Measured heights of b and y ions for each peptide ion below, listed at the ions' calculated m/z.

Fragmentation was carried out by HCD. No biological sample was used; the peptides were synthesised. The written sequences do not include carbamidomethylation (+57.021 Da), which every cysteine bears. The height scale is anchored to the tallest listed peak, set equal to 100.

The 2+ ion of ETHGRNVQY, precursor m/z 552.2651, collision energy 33
182.081	19	y1
231.098	3	b2
310.140	11	y2
348.165	10	b6^2
368.156	10	b3
397.699	22	b7^2
425.178	2	b4
437.220	100	y7^2
461.728	41	b8^2
487.744	16	y8^2
581.279	4	b5
679.352	7	y5
695.322	14	b6
736.374	88	y6
794.390	31	b7
873.433	33	y7
922.449	13	b8
974.480	2	y8

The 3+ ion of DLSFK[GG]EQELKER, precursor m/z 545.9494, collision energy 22
229.118	13	b2
316.150	4	b3
401.725	2	y6^2
466.246	3	y7^2
587.315	9	y8^2
660.849	18	y9^2
704.365	100	y10^2
705.357	11	b5

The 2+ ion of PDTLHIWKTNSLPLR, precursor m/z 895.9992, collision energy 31
175.119	23	y1
213.087	13	b2
314.135	22	b3
385.256	22	y3
498.340	7	y4
564.278	78	b5
677.362	46	b6
682.893	33	y11^2
699.415	9	y6
739.436	7	y12^2
789.959	29	y13^2
800.462	30	y7
863.441	12	b7
928.557	21	y8
1114.637	100	y9
1227.721	45	y10
1364.780	19	y11

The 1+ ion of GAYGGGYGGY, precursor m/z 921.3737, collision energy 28
182.081	24	y1
239.103	30	y2
292.129	12	b3
296.124	67	y3
349.151	21	b4
406.172	24	b5
459.187	68	y4
463.194	100	b6
516.209	34	y5
573.230	37	y6
626.257	47	b7
630.252	66	y7
683.278	23	b8
740.300	19	b9
793.315	57	y8
864.352	3	y9

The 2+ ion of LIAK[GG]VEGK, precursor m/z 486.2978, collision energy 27
147.113	3	y1
204.134	8	y2
227.175	19	b2
298.213	2	b3
333.177	4	y3
373.214	7	y6^2
413.245	2	b7^2
429.756	6	y7^2
432.245	7	y4
540.350	1	b4
639.419	1	b5
674.383	10	y5
745.420	100	y6
768.461	2	b6
858.504	11	y7

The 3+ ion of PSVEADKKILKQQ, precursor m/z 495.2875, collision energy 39
147.076	86	y1
185.092	100	b2
275.135	50	y2
284.160	26	b3
379.250	10	y6^2
403.230	79	y3
413.203	33	b4
428.232	7	b8^2
443.298	28	y7^2
484.240	8	b5
484.774	3	b9^2
500.811	5	y8^2
516.314	53	y4
536.330	13	y9^2
541.316	3	b10^2
599.267	20	b6
600.851	18	y10^2
605.364	2	b11^2
629.398	39	y5
650.385	13	y11^2
693.901	27	y12^2
727.362	3	b7
757.493	27	y6
855.457	3	b8
885.588	10	y7
968.541	3	b9
1000.615	6	y8
1071.652	7	y9
1081.625	2	b10
1200.695	9	y10

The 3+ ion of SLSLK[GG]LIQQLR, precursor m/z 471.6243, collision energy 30
175.119	14	y1
201.123	39	b2
272.664	2	y4^2
288.155	6	b3
288.203	11	y2
329.206	1	y5^2
401.239	2	b4
416.262	31	y3
506.817	38	y7^2
544.320	100	y4
563.359	8	y8^2
606.875	18	y9^2
643.377	5	b5
657.404	56	y5
663.417	2	y10^2
756.461	11	b6
770.488	64	y6
869.545	2	b7
1012.626	17	y7

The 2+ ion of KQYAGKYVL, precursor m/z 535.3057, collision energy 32
132.102	16	y1
231.170	47	y2
257.161	37	b2
338.692	3	b6^2
420.224	100	b3
469.758	53	b8^2
522.329	11	y4
548.283	24	b5
579.350	21	y5
650.387	18	y6
676.378	68	b6
813.451	42	y7
839.441	39	b7
938.509	11	b8
941.509	13	y8

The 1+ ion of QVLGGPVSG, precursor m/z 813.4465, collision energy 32
228.134	79	b2
262.140	6	y3
341.218	24	b3
359.193	100	y4
416.214	39	y5
455.261	23	b5
473.235	22	y6
552.314	12	b6
586.320	44	y7
651.382	18	b7
738.414	9	b8

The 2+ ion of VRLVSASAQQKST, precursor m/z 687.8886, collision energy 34
120.066	3	y1
207.098	9	y2
256.177	13	b2
335.193	48	y3
357.219	7	b7^2
369.261	7	b3
392.737	9	b8^2
456.767	10	b9^2
463.251	9	y4
468.329	27	b4
520.796	6	b10^2
555.361	10	b5
584.844	6	b11^2
626.398	29	b6
628.359	88	b12^2
662.347	3	y6
713.430	42	b7
749.379	2	y7
784.468	67	b8
820.416	1	y8
907.448	4	y9
912.526	100	b9
1040.585	85	b10
1119.600	2	y11
1168.680	7	b11

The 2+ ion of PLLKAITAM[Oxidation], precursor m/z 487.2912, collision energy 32
166.053	100	y1
211.144	35	b2
237.090	28	y2
324.228	13	b3
338.138	10	y3
369.250	2	b7^2
404.768	3	b8^2
451.222	3	y4
452.323	10	b4
522.259	3	y5
523.360	16	b5
636.444	10	b6
650.354	9	y6
737.492	9	b7
763.438	27	y7
808.529	13	b8
876.522	12	y8

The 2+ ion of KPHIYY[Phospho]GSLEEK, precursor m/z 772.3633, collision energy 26
147.113	6	y1
226.155	26	b2
276.155	10	y2
363.214	3	b3
405.198	3	y3
476.298	6	b4
634.789	1	b10^2
659.789	100	y10^2
662.336	2	y6
699.310	5	b11^2
708.316	24	y11^2
905.365	1	y7
1068.429	15	y8
1139.529	1	b9
1181.513	9	y9
1268.571	11	b10
1318.572	21	y10
1397.614	6	b11
1415.624	3	y11

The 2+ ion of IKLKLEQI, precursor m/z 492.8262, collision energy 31
132.102	23	y1
242.186	35	b2
260.160	14	y2
355.270	16	b3
363.250	2	b6^2
389.203	3	y3
427.279	11	b7^2
436.284	37	y7^2
483.365	8	b4
502.287	5	y4
596.449	4	b5
630.382	27	y5
743.466	100	y6
853.551	18	b7
871.561	41	y7

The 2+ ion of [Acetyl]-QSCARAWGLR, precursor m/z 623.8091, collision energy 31
175.119	100	y1
258.108	10	b2
288.203	6	y2
345.224	23	y3
379.725	3	y6^2
415.243	7	y7^2
418.139	2	b3
495.259	4	y8^2
531.304	21	y4
538.775	8	y9^2
602.341	36	y5
645.277	14	b5
716.314	9	b6
902.394	11	b7
959.415	16	b8
1072.499	24	b9
1076.542	2	y9